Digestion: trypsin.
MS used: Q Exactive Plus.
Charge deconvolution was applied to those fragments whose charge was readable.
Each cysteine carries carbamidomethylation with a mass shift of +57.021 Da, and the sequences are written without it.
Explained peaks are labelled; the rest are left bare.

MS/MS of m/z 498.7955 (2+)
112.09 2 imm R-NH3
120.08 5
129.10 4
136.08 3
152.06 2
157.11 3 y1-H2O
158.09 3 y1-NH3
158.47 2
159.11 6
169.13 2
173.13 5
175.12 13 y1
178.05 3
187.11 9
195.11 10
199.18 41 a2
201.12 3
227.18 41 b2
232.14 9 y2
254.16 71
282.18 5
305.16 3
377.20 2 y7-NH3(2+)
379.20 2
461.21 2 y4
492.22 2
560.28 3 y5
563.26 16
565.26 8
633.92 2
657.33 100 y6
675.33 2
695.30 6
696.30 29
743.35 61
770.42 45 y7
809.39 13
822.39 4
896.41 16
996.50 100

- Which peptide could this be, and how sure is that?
  IILPVNDGR (secure, 99%)

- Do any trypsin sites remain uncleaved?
  Count: 0.

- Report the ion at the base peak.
  That peak, m/z 657.33, is y6: the last 6 residues (PVNDGR), charge 1+.

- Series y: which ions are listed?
  y1, y2, y4, y5, y6 and y7.